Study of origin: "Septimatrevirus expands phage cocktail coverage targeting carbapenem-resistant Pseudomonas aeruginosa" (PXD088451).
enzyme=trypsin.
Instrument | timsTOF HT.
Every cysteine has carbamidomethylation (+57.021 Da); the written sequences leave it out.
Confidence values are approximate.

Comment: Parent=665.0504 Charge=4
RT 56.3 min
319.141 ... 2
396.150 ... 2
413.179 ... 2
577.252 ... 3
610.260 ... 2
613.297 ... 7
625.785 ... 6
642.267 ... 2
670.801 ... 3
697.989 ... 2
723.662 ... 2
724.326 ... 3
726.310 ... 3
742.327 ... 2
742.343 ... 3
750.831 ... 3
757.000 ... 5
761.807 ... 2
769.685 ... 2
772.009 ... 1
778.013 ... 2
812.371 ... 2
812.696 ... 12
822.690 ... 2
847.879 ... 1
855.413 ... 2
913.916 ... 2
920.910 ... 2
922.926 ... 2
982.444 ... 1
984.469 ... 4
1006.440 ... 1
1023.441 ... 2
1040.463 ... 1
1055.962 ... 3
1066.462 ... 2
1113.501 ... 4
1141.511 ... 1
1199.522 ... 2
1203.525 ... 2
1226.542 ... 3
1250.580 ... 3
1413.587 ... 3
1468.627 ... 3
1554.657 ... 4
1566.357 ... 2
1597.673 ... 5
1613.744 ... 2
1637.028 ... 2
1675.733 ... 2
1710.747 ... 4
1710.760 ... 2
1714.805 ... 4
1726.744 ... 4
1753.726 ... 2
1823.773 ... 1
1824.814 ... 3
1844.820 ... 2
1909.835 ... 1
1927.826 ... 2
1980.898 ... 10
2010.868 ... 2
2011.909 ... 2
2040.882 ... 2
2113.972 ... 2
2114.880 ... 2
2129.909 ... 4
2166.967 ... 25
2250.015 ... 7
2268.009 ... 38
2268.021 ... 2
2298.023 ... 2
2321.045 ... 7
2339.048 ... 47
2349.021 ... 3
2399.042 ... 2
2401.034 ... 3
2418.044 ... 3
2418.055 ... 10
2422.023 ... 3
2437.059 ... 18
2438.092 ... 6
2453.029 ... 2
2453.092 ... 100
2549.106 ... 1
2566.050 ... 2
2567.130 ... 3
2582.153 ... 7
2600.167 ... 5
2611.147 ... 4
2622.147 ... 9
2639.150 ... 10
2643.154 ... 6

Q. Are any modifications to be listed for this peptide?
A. No reportable modification.

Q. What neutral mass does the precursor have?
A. Computed: 2656.172 Da. Method: (m/z − 1.00728) × 4.

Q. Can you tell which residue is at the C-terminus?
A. H, histidine.

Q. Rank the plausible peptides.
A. GFNATGEHETISYHEELESIQEH
Certainty: 99%

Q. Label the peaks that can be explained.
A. 319.141 [b3], 396.150 [y3-NH3], 413.179 [y3], 613.297 [y5], 625.785 [y10++], 724.326 [y6-H2O], 742.327 [y12-NH3++], 742.343 [y6], 750.831 [y12++], 855.413 [y7], 913.916 [y15-NH3++], 982.444 [y16-NH3++], 984.469 [y8], 1066.462 [b19++], 1113.501 [y9], 1226.542 [b12-H2O], 1250.580 [y10], 1613.744 [y13], 1714.805 [y14], 1980.898 [y16], 2114.880 [b19-NH3], 2166.967 [y18], 2250.015 [y19-H2O], 2268.009 [y19], 2321.045 [y20-H2O], 2339.048 [y20], 2453.092 [y21], 2582.153 [y22-H2O], 2600.167 [y22]

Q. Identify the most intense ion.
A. m/z 2453.092: y21, the last 21 residues (NATGEHETISYHEELESIQEH), charge 1+.

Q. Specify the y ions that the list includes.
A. y3, y5, y6, y7, y8, y9, y10, y12, y13, y14, y16, y18, y19, y20, y21 and y22.

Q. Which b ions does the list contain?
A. b3 and b19.